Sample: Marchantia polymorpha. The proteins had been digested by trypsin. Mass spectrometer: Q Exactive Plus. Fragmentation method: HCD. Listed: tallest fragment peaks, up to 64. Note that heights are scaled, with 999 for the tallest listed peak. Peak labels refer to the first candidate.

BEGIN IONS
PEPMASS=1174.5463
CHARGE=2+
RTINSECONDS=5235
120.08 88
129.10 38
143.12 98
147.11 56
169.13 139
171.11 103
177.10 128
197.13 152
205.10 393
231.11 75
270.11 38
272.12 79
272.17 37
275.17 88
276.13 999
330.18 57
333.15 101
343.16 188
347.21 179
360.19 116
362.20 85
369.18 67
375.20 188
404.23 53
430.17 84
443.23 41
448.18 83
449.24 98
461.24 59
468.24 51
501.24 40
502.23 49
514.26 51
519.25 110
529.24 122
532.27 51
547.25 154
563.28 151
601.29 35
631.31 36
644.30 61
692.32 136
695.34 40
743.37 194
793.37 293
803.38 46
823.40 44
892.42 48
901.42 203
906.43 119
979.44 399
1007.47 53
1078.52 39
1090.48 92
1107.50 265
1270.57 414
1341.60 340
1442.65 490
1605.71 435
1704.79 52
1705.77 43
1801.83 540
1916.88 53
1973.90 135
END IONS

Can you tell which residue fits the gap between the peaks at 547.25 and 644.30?
Delta = 97.05; match: proline (P) (residue mass 97.05).

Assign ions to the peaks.
ion	m/z
y1	147.11
y3	275.17
y4	362.20
y5	449.24
y6	563.28
y7	692.32
y8	793.37
y9	979.44
y10	1107.50
y11	1270.57
y12	1341.60
y13	1442.65
y14	1605.71
y15	1704.79
y16	1801.83
y16^2	901.42
y17	1916.88
y18	1973.90
b2	205.10
b3	276.13
b4	375.20
b6	547.25
b7	644.30
b8	743.37
b9	906.43
b11	1078.52
y1-18	129.10
y10-17	1090.48
y16-18^2	892.42
b6-18	529.24
a2	177.10
a4	347.21
a6	519.25
int AV-28	143.12
int PV-28	169.13
int AV	171.11
int PV	197.13
int GDP	270.11
int VGD	272.12
int AVGD	343.16
int PVY	360.19
int VGDP	369.18
int PVYT	461.24
int PVYTA	532.27
int PVYTAY	695.34
imm F	120.08

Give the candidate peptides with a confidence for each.
GFAVGDPVYTAYQWTENSSGAK (0.99)

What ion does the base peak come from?
m/z: 276.13 | Ion: b3 | Description: the first 3 residues (GFA), charge 1+